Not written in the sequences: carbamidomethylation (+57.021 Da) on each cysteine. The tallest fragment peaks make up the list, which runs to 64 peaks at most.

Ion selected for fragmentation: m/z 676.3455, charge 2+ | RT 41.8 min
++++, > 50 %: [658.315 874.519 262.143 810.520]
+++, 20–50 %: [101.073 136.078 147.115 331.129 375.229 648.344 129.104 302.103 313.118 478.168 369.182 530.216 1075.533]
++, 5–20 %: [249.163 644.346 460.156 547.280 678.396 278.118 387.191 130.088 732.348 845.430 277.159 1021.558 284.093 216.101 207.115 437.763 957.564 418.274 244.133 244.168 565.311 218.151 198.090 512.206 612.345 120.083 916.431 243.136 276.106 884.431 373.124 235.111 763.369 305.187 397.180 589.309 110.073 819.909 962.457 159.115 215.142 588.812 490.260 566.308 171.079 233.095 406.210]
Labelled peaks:
147.115 → y1
218.151 → y2
305.187 → y3
418.274 → y4
565.311 → y5
678.396 → y6
874.519 → y8
437.763 → y8 2+
1021.558 → y9
331.129 → b3
478.168 → b4
129.104 → y1-H2O
130.088 → y1-NH3
810.520 → y8-CH4SO
957.564 → y9-CH4SO
566.308 → y10-H2O 2+
313.118 → b3-H2O
460.156 → b4-H2O
644.346 → precursor-CH4SO 2+
101.073 → imm Q
Proposed peptide: DSQM[+15.9949]PVLM[+15.9949]LSAK
Confidence: almost certain
PTMs: oxidation on M4 and oxidation on M8
Molecular formula: C56H98N14O20S2
Monoisotopic mass: 1350.6523 Da
Precursor mass error: +17.8 ppm
Intensity explained: 41%
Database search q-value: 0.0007
Protein: DNA-binding response regulator (CKN69_02340, A0A2R8A4P0)
Position in protein: 70-81
Protein's organism: Carnobacterium divergens
Order taken from the database: D1-Q3, P5-V6

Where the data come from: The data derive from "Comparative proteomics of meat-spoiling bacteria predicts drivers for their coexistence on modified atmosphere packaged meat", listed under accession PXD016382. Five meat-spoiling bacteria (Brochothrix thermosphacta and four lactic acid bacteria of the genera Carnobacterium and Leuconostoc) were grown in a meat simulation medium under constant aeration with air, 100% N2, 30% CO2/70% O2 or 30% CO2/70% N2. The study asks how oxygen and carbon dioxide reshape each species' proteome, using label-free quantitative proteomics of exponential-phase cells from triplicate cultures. Recorded for this sample: material: bacterial cells; medium: meat simulation medium; time: exponential growth phase. Peptides were produced with trypsin as the protease. Instrument used: Q Exactive HF-X. Fragmentation used: HCD.